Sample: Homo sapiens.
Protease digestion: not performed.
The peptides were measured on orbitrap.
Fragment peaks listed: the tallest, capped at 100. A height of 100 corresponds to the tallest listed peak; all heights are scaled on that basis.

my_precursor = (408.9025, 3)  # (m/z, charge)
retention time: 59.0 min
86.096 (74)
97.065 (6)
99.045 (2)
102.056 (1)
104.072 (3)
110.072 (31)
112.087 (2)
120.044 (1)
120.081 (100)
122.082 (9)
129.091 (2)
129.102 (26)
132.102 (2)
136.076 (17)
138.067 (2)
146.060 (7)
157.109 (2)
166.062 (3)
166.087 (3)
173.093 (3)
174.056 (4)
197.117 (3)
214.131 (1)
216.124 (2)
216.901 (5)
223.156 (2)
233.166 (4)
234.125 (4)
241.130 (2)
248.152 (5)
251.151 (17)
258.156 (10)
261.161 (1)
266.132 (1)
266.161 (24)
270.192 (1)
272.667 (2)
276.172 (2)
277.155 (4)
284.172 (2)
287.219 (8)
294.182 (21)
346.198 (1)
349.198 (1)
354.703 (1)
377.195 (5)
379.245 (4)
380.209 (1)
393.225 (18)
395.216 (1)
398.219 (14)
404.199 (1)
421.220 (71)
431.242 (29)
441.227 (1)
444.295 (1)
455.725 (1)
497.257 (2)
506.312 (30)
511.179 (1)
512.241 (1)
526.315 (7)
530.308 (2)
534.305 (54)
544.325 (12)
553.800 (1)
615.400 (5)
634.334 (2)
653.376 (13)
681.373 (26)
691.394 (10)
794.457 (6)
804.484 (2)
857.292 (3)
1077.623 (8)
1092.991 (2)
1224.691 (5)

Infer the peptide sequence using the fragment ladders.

Charge 3+ and m/z 408.9025 put the neutral mass of the precursor at 1223.686 Da.

The y ladder begins at 19.018 (water plus a proton) and is read from the C-terminus:
y1 166.087: +147.069 = F
y2 294.182: +128.095 = K
y3 431.242: +137.060 = H
y4 544.325: +113.083 = L/I
y5 691.394: +147.069 = F
y6 804.484: +113.090 = L/I
Step from the last y ion to MH+: 420.21 = residues not identified by this step

b series, reading in from the N-terminus, initial value a proton (1.007):
b2 258.156: +257.149 = a gap, perhaps E + K, or R + T
b3 421.220: +163.064 = Y
b4 534.305: +113.085 = L/I
b5 681.373: +147.068 = F
b6 794.457: +113.084 = L/I
From the last b ion to the whole peptide (MH+, less water): 412.23 = residues not identified by this step

From these steps alone: (257.149 Da)YLFLHKF. I and L are not distinguished.

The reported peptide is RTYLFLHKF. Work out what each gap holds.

- RT: calculated 257.149, observed 257.149
Its calculated mass is 1223.682 Da, and the precursor gives 1223.686.

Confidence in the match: firm
What each peak is:
Imm-F: 120.081
Imm-L/I: 86.096
b3: 421.220
b4: 534.305
Imm-H: 110.072
a4: 506.312
y3: 431.242
b5: 681.373
int(HK): 266.161
y2: 294.182
a3: 393.225
int(LH): 251.151
Imm-Y: 136.076
int(FLH): 398.219
a5: 653.376
y4: 544.325
y5: 691.394
b2: 258.156
y4-H2O: 526.315
b6: 794.457
precursor: 1224.691
y2-NH3: 277.155
int(LHK): 379.245
int(LF-CO): 233.166
y1: 166.087
y3++: 216.124
b8++: 530.308
y4++: 272.667
b2-NH3: 241.130
y6: 804.484
Imm-R-NH3: 112.087
int(LH-CO): 223.156
y2-H2O: 276.172
y5++: 346.198
int(LF): 261.161